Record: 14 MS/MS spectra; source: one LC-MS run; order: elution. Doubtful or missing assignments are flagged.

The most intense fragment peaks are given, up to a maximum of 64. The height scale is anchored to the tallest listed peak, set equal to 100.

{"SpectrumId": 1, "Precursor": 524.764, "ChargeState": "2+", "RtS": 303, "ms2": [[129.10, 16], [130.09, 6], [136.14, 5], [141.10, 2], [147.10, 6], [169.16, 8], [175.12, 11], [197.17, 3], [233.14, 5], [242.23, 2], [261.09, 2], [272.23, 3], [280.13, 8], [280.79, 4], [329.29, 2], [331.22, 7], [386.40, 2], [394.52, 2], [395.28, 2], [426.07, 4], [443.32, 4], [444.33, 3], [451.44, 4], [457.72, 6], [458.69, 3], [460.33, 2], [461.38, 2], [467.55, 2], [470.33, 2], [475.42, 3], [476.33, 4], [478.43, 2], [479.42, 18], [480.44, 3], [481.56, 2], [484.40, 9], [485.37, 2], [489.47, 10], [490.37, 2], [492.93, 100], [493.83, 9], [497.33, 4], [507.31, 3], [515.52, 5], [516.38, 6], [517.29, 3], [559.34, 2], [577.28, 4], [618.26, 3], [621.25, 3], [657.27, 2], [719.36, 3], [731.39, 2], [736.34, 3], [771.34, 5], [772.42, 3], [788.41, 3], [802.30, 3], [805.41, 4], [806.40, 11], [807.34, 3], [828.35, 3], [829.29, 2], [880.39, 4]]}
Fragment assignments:
- 175.12: y1 +R
- 492.93: y3 +W(kyn)Q
- 621.25: y4 +K
- 736.34: y5 +D
- 880.39: y7 +GS
- 489.47: y8^2+ +P
- 169.16: b2 +AP
- 719.36: y5-NH3
- 805.41: y6-H2O
- 806.40: y6-NH3
- 141.10: a2
- 493.83: y3 isotope
- 807.34: y6-NH3 isotope
Peptide candidates:
1. APGSDKW(kyn)QR	probable, 85%
Protein: Formate dehydrogenase, nitrate-inducible, major subunit (fdnG, P24183)
Measured neutral mass: 1047.513 Da

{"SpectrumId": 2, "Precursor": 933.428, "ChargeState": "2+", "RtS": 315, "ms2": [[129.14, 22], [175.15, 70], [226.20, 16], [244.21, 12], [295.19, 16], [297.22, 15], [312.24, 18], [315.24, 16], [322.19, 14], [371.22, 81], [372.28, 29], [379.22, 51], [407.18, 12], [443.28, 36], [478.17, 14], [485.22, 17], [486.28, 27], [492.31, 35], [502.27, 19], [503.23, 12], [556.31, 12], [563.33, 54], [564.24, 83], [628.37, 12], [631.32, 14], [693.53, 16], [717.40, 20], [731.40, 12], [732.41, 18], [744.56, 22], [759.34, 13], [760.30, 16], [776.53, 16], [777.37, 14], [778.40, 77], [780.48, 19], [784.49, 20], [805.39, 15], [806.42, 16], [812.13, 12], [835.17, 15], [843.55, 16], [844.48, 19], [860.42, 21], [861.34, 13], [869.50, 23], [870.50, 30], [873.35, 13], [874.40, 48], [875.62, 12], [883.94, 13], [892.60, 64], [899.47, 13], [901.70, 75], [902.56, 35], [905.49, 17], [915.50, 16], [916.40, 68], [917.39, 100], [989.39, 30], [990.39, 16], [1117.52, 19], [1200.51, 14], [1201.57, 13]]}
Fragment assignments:
- 175.15: y1 +R
- 312.24: y2 +H
- 502.27: y3 +W(kyn)
- 631.32: y4 +E
- 732.41: y5 +T
- 860.42: y6 +Q
- 1117.52: y8 +KE
- 776.53: y12^2+
- 812.13: y13^2+ +A
- 244.21: b2 +DK
- 315.24: b3 +A
- 295.19: y2-NH3
- 485.22: y3-NH3
- 226.20: b2-H2O
- 297.22: b3-H2O
- 731.40: b7-H2O
- 989.39: y7 or b9-NH3
- 861.34: y6 isotope
Peptide candidates:
1. DKATGEM(ox)KEQTEW(kyn)HR	probable, 90%
Protein: Single-stranded DNA-binding protein (ssb, P0AGE2)
Measured neutral mass: 1864.841 Da

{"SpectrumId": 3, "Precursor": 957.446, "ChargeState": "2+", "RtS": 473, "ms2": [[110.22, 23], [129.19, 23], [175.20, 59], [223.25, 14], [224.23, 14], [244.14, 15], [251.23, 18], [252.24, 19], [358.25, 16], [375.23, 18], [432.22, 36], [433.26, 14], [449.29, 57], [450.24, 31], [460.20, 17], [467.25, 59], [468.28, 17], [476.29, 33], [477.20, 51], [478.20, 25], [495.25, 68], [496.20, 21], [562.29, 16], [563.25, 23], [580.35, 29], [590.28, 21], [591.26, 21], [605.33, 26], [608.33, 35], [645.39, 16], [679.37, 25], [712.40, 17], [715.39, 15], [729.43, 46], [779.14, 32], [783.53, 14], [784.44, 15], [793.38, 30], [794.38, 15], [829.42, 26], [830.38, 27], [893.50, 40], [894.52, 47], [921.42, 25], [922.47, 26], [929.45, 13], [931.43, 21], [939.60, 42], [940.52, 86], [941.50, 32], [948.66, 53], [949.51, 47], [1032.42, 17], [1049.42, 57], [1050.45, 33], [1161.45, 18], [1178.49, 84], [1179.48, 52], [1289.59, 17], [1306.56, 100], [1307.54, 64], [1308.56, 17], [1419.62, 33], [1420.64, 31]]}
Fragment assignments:
- 175.20: y1 +R
- 432.22: y3 +QE
- 679.37: y5 +GW(kyn)
- 793.38: y6 +N
- 921.42: y7 +Q
- 1049.42: y8 +Q
- 1178.49: y9 +E
- 1306.56: y10 +K
- 1419.62: y11 +L
- 779.14: y12^2+ +H
- 244.14: b2 +EN
- 358.25: b3 +N
- 495.25: b4 +H
- 608.33: b5 +L
- 605.33: y4-NH3
- 1032.42: y8-NH3
- 1161.45: y9-NH3
- 1289.59: y10-NH3
- 477.20: b4-H2O
- 590.28: b5-H2O
- 591.26: b5-NH3
- 580.35: a5
- 948.66: precursor-H2O^2+
- 110.22: immonium H
- 433.26: y3 isotope
- 496.20: b4 isotope
- 794.38: y6 isotope
- 1050.45: y8 isotope
- 1179.48: y9 isotope
- 1307.54: y10 isotope
- 1420.64: y11 isotope
Peptide candidates:
1. ENNHLKEQQNGW(kyn)QER	probable, 90%
Protein: Cell division protein ZapB (zapB, P0AF38)
Measured neutral mass: 1912.877 Da

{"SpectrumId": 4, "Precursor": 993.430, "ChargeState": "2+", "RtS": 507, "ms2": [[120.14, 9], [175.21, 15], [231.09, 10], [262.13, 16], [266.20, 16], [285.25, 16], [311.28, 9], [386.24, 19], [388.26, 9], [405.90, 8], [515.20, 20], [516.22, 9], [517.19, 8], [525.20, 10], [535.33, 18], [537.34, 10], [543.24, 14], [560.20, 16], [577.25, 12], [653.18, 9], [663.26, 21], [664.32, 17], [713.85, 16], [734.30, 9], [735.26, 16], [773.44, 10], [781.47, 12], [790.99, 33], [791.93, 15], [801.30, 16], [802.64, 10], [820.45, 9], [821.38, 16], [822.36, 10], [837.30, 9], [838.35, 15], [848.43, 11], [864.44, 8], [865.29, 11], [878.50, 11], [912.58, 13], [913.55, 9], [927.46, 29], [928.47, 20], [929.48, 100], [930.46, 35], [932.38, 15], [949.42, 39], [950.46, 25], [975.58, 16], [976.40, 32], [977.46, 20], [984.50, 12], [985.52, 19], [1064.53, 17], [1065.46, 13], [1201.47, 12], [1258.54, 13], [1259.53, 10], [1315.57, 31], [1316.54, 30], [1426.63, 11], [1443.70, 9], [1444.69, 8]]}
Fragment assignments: none
Peptide candidates: no confident match
Measured neutral mass: 1984.845 Da

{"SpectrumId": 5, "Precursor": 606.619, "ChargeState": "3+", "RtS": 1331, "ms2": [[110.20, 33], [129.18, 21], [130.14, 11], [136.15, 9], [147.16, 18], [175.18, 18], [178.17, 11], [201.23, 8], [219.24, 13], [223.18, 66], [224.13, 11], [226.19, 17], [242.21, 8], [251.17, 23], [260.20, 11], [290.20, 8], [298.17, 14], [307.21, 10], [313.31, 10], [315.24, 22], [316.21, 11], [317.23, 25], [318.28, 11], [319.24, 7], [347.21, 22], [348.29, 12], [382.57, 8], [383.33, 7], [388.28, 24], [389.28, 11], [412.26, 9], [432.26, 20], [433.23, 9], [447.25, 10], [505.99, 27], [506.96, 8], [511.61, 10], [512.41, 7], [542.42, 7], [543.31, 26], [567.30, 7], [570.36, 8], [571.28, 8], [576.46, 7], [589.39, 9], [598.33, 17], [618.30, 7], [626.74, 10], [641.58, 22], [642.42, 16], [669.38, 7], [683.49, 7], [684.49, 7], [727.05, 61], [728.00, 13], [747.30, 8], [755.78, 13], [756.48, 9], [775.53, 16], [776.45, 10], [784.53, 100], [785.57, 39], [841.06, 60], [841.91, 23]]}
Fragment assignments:
- 175.18: y1 +R
- 447.25: y6^2+
- 511.61: y7^2+ +E
- 576.46: y8^2+ +E
- 626.74: y9^2+ +T
- 683.49: y10^2+ +L
- 727.05: y11^2+ +S
- 784.53: y12^2+ +D
- 841.06: y13^2+ +I
- 251.17: b2 +HI
- 747.30: y5-NH3
- 567.30: y8-H2O^2+
- 223.18: a2
- 110.20: immonium H
Peptide candidates:
1. HIDSLTEEEENW(kyn)RR	probable, 85%
Protein: Probable phosphoglycerate mutase GpmB (gpmB, P0A7A3)
Measured neutral mass: 1816.835 Da

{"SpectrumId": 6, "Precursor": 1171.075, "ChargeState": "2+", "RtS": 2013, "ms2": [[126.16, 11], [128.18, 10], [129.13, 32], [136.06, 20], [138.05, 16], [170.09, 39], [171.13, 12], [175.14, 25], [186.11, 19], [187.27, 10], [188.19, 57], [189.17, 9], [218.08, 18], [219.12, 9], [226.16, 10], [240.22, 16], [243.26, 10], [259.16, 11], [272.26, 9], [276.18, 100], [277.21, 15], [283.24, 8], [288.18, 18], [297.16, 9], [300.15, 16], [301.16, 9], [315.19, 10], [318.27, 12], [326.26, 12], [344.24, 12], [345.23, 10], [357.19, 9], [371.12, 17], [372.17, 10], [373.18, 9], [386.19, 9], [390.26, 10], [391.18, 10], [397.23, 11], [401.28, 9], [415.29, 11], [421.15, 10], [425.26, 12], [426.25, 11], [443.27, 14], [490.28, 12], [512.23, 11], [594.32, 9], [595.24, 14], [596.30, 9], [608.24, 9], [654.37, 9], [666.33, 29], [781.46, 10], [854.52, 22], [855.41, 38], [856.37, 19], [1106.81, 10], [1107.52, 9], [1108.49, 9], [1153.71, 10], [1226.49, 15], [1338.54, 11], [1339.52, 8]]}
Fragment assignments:
- 175.14: y1 +R
- 276.18: y2 +T
- 391.18: y3 +N(deam)
- 595.24: y5 +GF
- 855.41: y7 +PY
- 1338.54: y11
- 186.11: b2 +GK
- 243.26: b3 +G
- 344.24: b4 +T
- 443.27: b5 +V
- 259.16: y2-NH3
- 226.16: b3-NH3
- 326.26: b4-H2O
- 425.26: b5-H2O
- 512.23: b6-H2O
- 415.29: a5
- 136.06: immonium Y
- 856.37: y7 isotope
- 1339.52: y11 isotope
Peptide candidates:
1. GKGTVSTESGVLNQQPYGFN(deam)TR	probable, 90%
Protein: Peroxiredoxin OsmC (osmC, P0C0L2)
Measured neutral mass: 2340.135 Da

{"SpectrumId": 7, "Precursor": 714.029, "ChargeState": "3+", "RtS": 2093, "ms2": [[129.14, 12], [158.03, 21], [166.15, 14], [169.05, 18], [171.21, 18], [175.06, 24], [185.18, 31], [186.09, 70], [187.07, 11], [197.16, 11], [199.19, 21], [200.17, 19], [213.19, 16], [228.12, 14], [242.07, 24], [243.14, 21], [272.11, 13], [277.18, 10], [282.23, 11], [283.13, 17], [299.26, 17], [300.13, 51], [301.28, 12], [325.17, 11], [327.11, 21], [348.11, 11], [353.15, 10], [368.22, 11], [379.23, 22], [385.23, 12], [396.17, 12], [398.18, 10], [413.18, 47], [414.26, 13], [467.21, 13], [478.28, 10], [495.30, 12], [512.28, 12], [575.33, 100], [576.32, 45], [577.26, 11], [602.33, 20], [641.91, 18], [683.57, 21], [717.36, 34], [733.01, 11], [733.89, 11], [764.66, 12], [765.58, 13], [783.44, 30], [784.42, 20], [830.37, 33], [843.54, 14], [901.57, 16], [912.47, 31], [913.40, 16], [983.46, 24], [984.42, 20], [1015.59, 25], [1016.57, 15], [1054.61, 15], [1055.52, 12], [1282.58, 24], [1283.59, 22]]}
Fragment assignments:
- 175.06: y1 +R
- 379.23: y3 +GF
- 478.28: y4 +V
- 575.33: y5 +P
- 783.44: y7 +AH
- 912.47: y8 +E
- 983.46: y9 +A
- 1054.61: y10 +A
- 1282.58: y13 +GGN
- 641.91: y13^2+
- 186.09: b2 +NA
- 300.13: b3 +N
- 413.18: b4 +L
- 512.28: b5 +V
- 169.05: b2-NH3
- 283.13: b3-NH3
- 396.17: b4-NH3
- 495.30: b5-NH3
- 272.11: a3
- 385.23: a4
- 158.03: a2 or y1-NH3
- 414.26: b4 isotope
- 576.32: y5 isotope
- 913.40: y8 isotope
- 1055.52: y10 isotope
- 1283.59: y13 isotope
Peptide candidates:
1. NANLVVVM(ox)GGNAAEAHPVGFR isolated at M+1	probable, 85%
Protein: Formate dehydrogenase-O major subunit (fdoG, P32176)
Measured neutral mass: 2139.065 Da (M+1 peak)

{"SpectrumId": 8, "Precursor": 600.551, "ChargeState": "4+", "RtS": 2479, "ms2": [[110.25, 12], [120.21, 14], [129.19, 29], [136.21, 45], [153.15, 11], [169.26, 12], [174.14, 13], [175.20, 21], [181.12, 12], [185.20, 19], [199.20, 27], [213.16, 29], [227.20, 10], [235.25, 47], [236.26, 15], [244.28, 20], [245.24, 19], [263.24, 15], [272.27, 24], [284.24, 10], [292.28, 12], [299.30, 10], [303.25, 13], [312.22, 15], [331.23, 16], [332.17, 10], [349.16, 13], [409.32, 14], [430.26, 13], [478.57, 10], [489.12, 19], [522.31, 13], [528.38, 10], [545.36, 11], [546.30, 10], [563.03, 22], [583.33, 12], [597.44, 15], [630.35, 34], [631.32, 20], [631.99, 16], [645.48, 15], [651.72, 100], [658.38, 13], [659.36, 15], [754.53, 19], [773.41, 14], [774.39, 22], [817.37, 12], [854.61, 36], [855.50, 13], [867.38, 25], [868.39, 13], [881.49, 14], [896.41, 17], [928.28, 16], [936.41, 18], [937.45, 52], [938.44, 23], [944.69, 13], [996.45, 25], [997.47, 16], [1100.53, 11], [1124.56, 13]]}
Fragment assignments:
- 175.20: y1 +R
- 272.27: y2 +P
- 409.32: y3 +H
- 522.31: y4 +L
- 881.49: y7 +TEE
- 996.45: y8 +D
- 1124.56: y9 +K
- 563.03: y9^2+
- 754.53: y12^2+ +FVH
- 854.61: y14^2+ +SL
- 928.28: y15^2+ +M(ox)
- 292.28: b2 +TW(kyn)
- 349.16: b3 +G
- 545.36: b5 +VP
- 331.23: b3-H2O
- 430.26: b4-H2O
- 651.72: y16^3+ or y5
- 110.25: immonium H
- 120.21: immonium F
- 997.47: y8 isotope
Peptide candidates:
1. TW(kyn)GVPM(ox)SLFVHKDTEELHPR	probable, 85%
Protein: Isoleucine--tRNA ligase (ileS, Q8XA49)
Measured neutral mass: 2398.175 Da

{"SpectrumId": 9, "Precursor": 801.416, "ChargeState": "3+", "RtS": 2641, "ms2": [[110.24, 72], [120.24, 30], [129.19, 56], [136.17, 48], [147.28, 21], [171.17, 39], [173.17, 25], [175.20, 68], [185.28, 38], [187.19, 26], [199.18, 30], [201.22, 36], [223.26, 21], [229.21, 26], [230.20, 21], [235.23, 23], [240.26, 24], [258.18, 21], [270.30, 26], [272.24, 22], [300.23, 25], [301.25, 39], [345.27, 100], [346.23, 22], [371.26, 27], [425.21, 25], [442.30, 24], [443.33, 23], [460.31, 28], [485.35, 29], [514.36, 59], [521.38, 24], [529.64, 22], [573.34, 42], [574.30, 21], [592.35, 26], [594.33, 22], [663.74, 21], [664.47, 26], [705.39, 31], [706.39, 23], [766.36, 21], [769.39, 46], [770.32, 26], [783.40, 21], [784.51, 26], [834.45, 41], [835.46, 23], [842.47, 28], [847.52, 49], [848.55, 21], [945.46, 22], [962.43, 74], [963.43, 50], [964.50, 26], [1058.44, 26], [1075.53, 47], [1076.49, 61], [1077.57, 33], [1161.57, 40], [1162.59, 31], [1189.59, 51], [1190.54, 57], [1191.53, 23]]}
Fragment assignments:
- 175.20: y1 +R
- 592.35: y5
- 705.39: y6 +L
- 834.45: y7 +E
- 962.43: y8 +Q
- 1075.53: y9 +I
- 199.18: b2 +VV
- 1076.49: b9
- 1189.59: b10 +I
- 784.51: b13^2+ +HIQ
- 945.46: y8-NH3
- 171.17: a2
- 663.74: b11^2+ or y11^2+
- 1058.44: b9-H2O or y9-NH3
- 110.24: immonium H
- 835.46: y7 isotope
- 963.43: y8 isotope
- 1077.57: b9 isotope
Peptide candidates:
1. VVQEDRFTTIHIQELAC(cam)VSR isolated at M+1	probable, 90%
Protein: DNA-directed RNA polymerase subunit beta (rpoB, P0A8V4)
Measured neutral mass: 2401.226 Da (M+1 peak)

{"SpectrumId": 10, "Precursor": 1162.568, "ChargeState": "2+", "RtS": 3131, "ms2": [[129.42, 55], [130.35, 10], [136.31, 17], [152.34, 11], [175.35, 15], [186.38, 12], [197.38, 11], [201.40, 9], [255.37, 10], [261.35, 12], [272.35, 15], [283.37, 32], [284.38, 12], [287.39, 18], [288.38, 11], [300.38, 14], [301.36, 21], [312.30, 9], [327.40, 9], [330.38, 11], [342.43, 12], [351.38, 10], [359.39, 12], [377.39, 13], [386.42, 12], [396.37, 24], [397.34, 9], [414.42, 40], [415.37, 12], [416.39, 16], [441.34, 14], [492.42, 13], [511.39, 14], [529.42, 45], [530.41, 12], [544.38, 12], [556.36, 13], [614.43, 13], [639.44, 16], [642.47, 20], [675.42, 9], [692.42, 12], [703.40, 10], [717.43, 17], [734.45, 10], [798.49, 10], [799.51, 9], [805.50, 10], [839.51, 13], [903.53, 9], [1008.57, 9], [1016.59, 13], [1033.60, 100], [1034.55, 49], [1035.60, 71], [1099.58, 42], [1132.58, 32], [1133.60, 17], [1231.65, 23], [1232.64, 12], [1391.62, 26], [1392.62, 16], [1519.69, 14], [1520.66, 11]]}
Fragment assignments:
- 175.35: y1 +R
- 272.35: y2 +P
- 359.39: y3 +S
- 544.38: y5 +NA
- 734.45: y6 +W(kyn)
- 1033.60: y9 +PTT
- 1132.58: y10 +V
- 1231.65: y11 +V
- 1391.62: y12 +C(cam)
- 1519.69: y13 +Q
- 301.36: b3 +DGK
- 414.42: b4 +I
- 529.42: b5 +D
- 642.47: b6 +L
- 805.50: b7 +Y
- 255.37: y2-NH3
- 717.43: y6-NH3
- 1016.59: y9-NH3
- 283.37: b3-H2O
- 396.37: b4-H2O
- 511.39: b5-H2O
- 386.42: a4
- 614.43: a6
- 136.31: immonium Y
- 415.37: b4 isotope
- 530.41: b5 isotope
- 1034.55: y9 isotope
- 1133.60: y10 isotope
- 1232.64: y11 isotope
- 1392.62: y12 isotope
- 1520.66: y13 isotope
Peptide candidates:
1. DGKIDLYQC(cam)VVPTTW(kyn)NASPR	probable, 90%
Protein: Hydrogenase-1 large chain (hyaB, P0ACD8)
Measured neutral mass: 2323.121 Da

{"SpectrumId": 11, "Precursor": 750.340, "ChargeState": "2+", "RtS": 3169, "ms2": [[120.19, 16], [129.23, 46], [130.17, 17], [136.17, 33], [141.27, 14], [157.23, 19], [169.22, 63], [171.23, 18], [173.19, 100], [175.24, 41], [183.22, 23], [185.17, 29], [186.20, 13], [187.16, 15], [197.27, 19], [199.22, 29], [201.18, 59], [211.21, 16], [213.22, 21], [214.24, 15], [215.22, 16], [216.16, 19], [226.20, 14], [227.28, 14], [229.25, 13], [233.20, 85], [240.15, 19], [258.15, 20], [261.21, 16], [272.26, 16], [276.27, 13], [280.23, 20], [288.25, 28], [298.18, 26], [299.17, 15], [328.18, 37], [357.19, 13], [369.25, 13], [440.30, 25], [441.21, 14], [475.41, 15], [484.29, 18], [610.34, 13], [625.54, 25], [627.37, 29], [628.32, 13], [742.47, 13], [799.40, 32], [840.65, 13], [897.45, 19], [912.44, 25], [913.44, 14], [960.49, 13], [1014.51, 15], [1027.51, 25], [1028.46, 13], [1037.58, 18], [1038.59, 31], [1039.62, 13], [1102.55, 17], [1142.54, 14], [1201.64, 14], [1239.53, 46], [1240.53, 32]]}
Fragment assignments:
- 175.24: y1 +R
- 627.37: y4 +W(kyn)YV
- 742.47: y5 +D
- 799.40: y6 +G
- 912.44: y7 +I
- 1027.51: y8 +D
- 1142.54: y9 +D
- 1239.53: y10 +P
- 261.21: b2 +M(ox)L
- 157.23: y1-H2O
- 610.34: y4-NH3
- 120.19: a1
- 233.20: a2
- 136.17: immonium Y
- 628.32: y4 isotope
- 913.44: y7 isotope
- 1028.46: y8 isotope
- 1240.53: y10 isotope
Peptide candidates:
1. M(ox)LPDDIGDW(kyn)YVR	uncertain, 60%
Measured neutral mass: 1498.665 Da

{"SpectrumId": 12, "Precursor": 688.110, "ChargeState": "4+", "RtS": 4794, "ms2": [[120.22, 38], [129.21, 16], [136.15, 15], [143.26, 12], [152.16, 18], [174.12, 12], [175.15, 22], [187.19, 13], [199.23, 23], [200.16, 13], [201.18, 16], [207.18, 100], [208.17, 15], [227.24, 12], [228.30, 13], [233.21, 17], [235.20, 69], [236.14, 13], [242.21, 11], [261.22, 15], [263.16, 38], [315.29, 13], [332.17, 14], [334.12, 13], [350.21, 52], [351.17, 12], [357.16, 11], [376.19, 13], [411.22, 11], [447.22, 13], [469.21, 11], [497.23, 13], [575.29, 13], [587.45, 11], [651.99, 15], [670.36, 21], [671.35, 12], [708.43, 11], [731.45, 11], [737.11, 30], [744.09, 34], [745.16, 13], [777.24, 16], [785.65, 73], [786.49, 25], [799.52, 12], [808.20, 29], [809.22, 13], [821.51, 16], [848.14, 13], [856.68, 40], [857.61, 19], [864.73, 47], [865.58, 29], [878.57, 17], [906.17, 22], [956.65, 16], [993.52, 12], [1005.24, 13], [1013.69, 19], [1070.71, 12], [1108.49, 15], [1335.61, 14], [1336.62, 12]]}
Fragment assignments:
- 175.15: y1 +R
- 152.16: y2^2+ +K
- 731.45: y6
- 878.57: y7 +F
- 993.52: y8 +D
- 737.11: y12^2+
- 785.65: y13^2+ +P
- 856.68: y15^2+ +AA
- 1070.71: y19^2+
- 235.20: b2 +SF
- 350.21: b3 +D
- 497.23: b4 +F
- 1005.24: y18-H2O^2+
- 332.17: b3-H2O
- 207.18: a2
- 469.21: a4
- 821.51: y14^2+ or b15^2+
- 1108.49: b10 or y9
- 120.22: immonium F
- 351.17: b3 isotope
Peptide candidates:
1. SFDFILNTVAAPHN(deam)LDDFTTLLKR	uncertain, 45%
2. SFDFILN(deam)TVAAPHNLDDFTTLLKR	uncertain, 40%
Protein: Aldehyde reductase YahK (yahK, P75691)
Measured neutral mass: 2748.411 Da

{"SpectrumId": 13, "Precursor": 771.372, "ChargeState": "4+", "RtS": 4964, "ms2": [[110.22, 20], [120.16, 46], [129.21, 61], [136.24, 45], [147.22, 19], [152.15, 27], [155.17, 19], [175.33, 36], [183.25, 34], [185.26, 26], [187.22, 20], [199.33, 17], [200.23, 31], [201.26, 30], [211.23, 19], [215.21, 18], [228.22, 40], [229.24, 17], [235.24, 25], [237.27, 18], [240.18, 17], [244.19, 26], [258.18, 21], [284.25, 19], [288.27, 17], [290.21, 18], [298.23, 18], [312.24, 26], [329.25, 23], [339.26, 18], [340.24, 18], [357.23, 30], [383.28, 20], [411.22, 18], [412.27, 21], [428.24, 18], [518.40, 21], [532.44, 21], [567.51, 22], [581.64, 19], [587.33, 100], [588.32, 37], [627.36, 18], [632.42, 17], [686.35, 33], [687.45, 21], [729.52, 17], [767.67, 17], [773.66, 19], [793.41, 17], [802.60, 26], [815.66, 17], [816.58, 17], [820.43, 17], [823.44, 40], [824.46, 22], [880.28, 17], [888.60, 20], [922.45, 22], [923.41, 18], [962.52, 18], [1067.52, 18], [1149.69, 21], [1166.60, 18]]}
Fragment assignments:
- 175.33: y1 +R
- 290.21: y2 +D
- 587.33: y5 +PAE
- 686.35: y6 +V
- 823.44: y7 +H
- 412.27: y7^2+
- 922.45: y8 +V
- 518.40: y9^2+ +I
- 1149.69: y10 +N
- 802.60: y14^2+
- 888.60: y16^2+ +GD
- 228.22: b2 +LN
- 357.23: b3 +E
- 428.24: b4 +A
- 339.26: b3-H2O
- 411.22: b4-NH3
- 200.23: a2
- 329.25: a3
- 110.22: immonium H
- 120.16: immonium F
- 588.32: y5 isotope
- 824.46: y7 isotope
Peptide candidates:
1. LNEAEQVLDM(ox)FGDHFGLNIVHVPAEDR isolated at M+1	outside chance, 35%
2. LNEAEQVLDM(ox)FGDHFGLN(deam)IVHVPAEDR	outside chance, 30%
3. LNEAEQ(deam)VLDM(ox)FGDHFGLNIVHVPAEDR	outside chance, 5%
Measured neutral mass: 3081.459 Da (M+1 peak)

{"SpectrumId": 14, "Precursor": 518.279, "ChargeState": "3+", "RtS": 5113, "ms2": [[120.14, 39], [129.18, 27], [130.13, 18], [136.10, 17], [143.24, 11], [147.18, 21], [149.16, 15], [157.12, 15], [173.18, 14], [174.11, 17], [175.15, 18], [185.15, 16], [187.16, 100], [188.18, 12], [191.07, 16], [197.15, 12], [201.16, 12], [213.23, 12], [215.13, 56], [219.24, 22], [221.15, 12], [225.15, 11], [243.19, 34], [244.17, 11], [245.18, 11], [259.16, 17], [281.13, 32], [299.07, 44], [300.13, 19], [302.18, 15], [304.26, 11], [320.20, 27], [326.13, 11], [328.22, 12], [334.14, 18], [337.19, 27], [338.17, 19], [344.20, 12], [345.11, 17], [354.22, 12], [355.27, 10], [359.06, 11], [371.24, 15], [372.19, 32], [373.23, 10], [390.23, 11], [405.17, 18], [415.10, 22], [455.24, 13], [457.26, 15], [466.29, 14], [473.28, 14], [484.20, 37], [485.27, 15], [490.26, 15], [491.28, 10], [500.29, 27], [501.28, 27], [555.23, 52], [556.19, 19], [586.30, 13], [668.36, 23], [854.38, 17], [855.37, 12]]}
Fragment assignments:
- 147.18: y1 +K
- 337.19: y2 +W(kyn)
- 484.20: y3 +F
- 555.23: y4 +A
- 668.36: y5 +I
- 854.38: y7 +GE
- 215.13: b2 +TI
- 328.22: b3 +L
- 457.26: b4 +E
- 586.30: b5 +E
- 197.15: b2-H2O
- 187.16: a2
- 120.14: immonium F
- 485.27: y3 isotope
- 556.19: y4 isotope
- 855.37: y7 isotope
Peptide candidates:
1. TILEELGEIAFW(kyn)K	probable, 90%
Protein: Molybdopterin molybdenumtransferase (moeA, P12281)
Measured neutral mass: 1551.815 Da

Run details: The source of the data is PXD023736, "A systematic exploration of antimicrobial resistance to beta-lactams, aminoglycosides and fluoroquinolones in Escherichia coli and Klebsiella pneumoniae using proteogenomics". The sample originates from Escherichia coli. Overnight Mueller-Hinton II broth cultures pelleted; lysis in deoxycholate buffer with heat and sonication, reduction, alkylation, acetone precipitation, trypsin digestion; nano-LC C18 90-min gradient, Orbitrap Fusion Lumos DDA, HCD with ion trap MS/MS. Sample conditions: material: cell pellet; medium: Mueller-Hinton II broth; time: overnight culture. Enzyme used for proteolysis: trypsin. Data were collected with HCD fragmentation on Orbitrap Fusion Lumos. Low-resolution MS/MS; allow 0.5 m/z on fragment masses.